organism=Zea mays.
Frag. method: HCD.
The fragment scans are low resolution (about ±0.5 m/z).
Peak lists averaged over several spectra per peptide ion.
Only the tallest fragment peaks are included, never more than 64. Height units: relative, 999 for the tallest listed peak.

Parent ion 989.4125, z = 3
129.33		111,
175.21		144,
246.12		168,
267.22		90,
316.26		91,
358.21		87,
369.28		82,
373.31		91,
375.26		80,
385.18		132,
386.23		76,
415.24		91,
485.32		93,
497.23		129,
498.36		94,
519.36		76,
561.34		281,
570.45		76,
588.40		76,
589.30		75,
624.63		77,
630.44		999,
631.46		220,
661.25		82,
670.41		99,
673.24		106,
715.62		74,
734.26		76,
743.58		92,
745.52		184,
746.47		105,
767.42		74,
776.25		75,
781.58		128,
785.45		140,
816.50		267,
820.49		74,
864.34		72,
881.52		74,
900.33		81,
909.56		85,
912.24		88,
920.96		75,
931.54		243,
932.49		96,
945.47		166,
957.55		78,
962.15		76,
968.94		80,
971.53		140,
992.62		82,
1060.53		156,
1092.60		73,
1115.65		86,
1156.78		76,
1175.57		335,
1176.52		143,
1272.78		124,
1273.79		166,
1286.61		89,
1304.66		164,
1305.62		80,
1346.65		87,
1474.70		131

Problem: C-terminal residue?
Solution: Residue: arginine (R).

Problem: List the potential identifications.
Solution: KGGGGGM[Oxidation]PGDDGLDDFGLEDEDADPSAEAR - confident

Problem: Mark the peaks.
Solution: 175.21 is y1 | 246.12 is y2 | 267.22 is y5^2+ | 358.21 is y3-NH3 or b9^2+ | 373.31 is y7^2+ | 375.26 is y3 | 561.34 is b7 | 588.40 is y11^2+ | 630.44 is y6 | 631.46 is y6 iso1 | 673.24 is b15^2+ | 745.52 is y7 | 746.47 is y7 iso1 | 816.50 is y8 | 931.54 is y9 | 932.49 is y9 iso1 | 945.47 is b11 | 1060.53 is y10 | 1115.65 is b13 | 1175.57 is y11 | 1176.52 is y11 iso1 | 1286.61 is y12-H2O | 1304.66 is y12 | 1474.70 is y14

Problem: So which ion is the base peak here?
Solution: m/z 630.44 is identified as y6, representing the last 6 residues (PSAEAR), charge 1+.

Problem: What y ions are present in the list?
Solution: y1, y2, y3, y5, y6, y7, y8, y9, y10, y11, y12 and y14.

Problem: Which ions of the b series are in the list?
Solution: b7, b11, b13 and b15.